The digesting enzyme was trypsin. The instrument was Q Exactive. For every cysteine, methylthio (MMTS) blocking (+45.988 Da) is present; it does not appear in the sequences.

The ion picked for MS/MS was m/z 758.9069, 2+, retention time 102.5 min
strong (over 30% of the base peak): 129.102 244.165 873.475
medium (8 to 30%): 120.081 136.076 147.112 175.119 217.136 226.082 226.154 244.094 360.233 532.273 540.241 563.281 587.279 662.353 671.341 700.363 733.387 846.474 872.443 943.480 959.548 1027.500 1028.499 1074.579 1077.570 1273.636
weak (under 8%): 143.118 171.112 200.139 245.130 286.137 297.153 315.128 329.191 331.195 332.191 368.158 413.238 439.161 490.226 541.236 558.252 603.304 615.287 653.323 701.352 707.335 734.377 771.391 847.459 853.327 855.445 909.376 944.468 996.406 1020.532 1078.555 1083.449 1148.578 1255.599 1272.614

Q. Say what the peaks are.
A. y1 +K at 147.112; y2 +P at 244.165; y5 +GFD at 563.281; y6 +V at 662.353; y7 +A at 733.387; y8 +I at 846.474; y9 +I at 959.548; y10 +D at 1074.579; b2 +EN at 244.094; b3 +A at 315.128; b5 +KD at 558.252; b6 +I at 671.341; b8 +IA at 855.445; b12 at 1273.636; y1-H2O at 129.102; y2-H2O at 226.154; b2-H2O at 226.082; b5-H2O at 540.241; b5-NH3 at 541.236; b6-H2O at 653.323; internal AV-CO at 143.118; internal AV at 171.112; internal AK at 200.139; internal DIIA at 413.238; Imm-F at 120.081

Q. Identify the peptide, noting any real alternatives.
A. ENAKDIIAVGFDPK
ID confidence: almost certain, 99%

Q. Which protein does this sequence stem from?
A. Tryptophan--tRNA ligase, cytoplasmic (WRS1, Q12109), residues 165 to 178.

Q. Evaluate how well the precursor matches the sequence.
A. m/z (calc) = 758.9039; error = +3.9 ppm.

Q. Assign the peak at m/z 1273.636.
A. At m/z 1273.636 the ion is b12, which denotes the first 12 residues (ENAKDIIAVGFD), charge 1+.

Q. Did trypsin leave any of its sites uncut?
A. 1 altogether: after K4.